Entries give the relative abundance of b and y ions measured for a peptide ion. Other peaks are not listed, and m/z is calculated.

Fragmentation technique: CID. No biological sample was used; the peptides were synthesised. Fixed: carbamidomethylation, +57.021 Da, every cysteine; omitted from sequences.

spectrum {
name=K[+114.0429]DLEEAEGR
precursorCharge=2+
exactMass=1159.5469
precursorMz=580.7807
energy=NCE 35
MZ                  relative abundance  assignment
803.3893            100                 y7
690.3053            67                  y6
561.2627            64                  y5
432.2201            48                  y4
232.1404            42                  y2
358.1721            35                  b2
471.2562            34                  b3
929.4211            32                  b7
729.3414            26                  b5
361.1830            24                  y3
300.6530            23                  b4 2+
600.2988            21                  b4
918.4163            21                  y8
800.3785            15                  b6
402.1983            4                   y7 2+
986.4425            4                   b8
459.7118            3                   y8 2+
493.7249            3                   b8 2+
175.1190            2                   y1
400.6929            2                   b6 2+
}

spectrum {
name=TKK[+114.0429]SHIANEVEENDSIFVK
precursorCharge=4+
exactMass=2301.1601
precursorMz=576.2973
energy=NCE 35
MZ                  relative abundance  assignment
562.2964            100                 b9 2+
611.8306            75                  b10 2+
676.3519            57                  b11 2+
719.3588            46                  b18 3+
494.2512            28                  b12 3+
532.2655            25                  b13 3+
686.3360            24                  b17 3+
451.2370            23                  b11 3+
593.3657            22                  y5
393.2496            20                  y3
747.3596            20                  y13 2+
740.8732            18                  b12 2+
408.2228            17                  b10 3+
822.4356            17                  y7
540.7640            16                  y9 2+
599.6185            14                  b15 3+
708.3926            14                  y6
559.3198            13                  b4
951.4782            11                  y8
506.3337            10                  y4
570.6078            10                  b14 3+
476.2427            8                   y8 2+
637.3132            8                   b16 3+
497.7751            7                   b8 2+
691.6797            7                   y17 3+
411.7214            6                   y7 2+
1080.5208           6                   y9
246.1812            5                   y2
375.2000            5                   b9 3+
797.8947            5                   b13 2+
440.7536            4                   b7 2+
472.2878            4                   b3
297.1865            3                   y5 2+
354.7000            3                   y6 2+
405.2350            3                   b6 2+
696.3787            3                   b5
734.3781            3                   y18 3+
855.4081            3                   b14 2+
898.9241            3                   b15 2+
955.4661            3                   b16 2+
1029.0004           3                   b17 2+
230.1499            2                   b2
590.2982            2                   y10 2+
610.9671            2                   y16 3+
711.8410            2                   y12 2+
803.9016            2                   y14 2+
880.4999            2                   b7
187.1115            1                   b4 3+
232.7978            1                   b5 3+
332.1858            1                   b8 3+
348.6930            1                   b5 2+
581.9565            1                   y15 3+
872.4310            1                   y15 2+
}

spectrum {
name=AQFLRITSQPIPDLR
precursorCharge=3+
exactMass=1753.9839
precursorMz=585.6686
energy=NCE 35
MZ                  relative abundance  assignment
778.4514            100                 y13 2+
710.4196            64                  y6
500.2827            44                  y4
523.2931            37                  b9 2+
355.7134            18                  y6 2+
628.3615            18                  b11 2+
1045.5789           17                  b9
288.2030            15                  y2
734.4014            9                   b13 2+
704.9172            8                   y12 2+
200.1030            6                   b2
415.7478            6                   b7 2+
830.4883            6                   b7
571.8195            5                   b10 2+
459.2638            4                   b8 2+
648.3751            4                   y11 2+
917.5203            4                   b8
347.1714            3                   b3
613.3668            3                   y5
925.5101            3                   y8
419.7427            2                   y7 2+
460.2554            2                   b4
729.4406            2                   b6
838.4781            2                   y7
250.6450            1                   y4 2+
463.2587            1                   y8 2+
570.3246            1                   y10 2+
616.3566            1                   b5
}

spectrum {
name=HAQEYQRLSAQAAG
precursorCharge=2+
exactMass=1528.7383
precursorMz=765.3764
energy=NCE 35
MZ                  relative abundance  assignment
727.8604            100                 b13 2+
692.3419            94                  b12 2+
656.8233            53                  b11 2+
757.3264            29                  b6
1321.6495           12                  y12
592.7940            9                   b10 2+
466.2045            7                   b4
557.2755            7                   b9 2+
1026.5116           7                   b8
1193.5909           7                   y11
1184.5807           6                   b10
913.4275            5                   b7
1064.5483           5                   y10
1113.5436           5                   b9
504.2412            4                   y6
773.4265            4                   y8
1392.6866           4                   y13
337.1619            3                   b3
629.2678            3                   b5
901.4850            3                   y9
457.2174            2                   b7 2+
532.7778            2                   y10 2+
617.3253            2                   y7
661.3284            2                   y12 2+
346.1721            1                   y4
513.7594            1                   b8 2+
1312.6393           1                   b11
}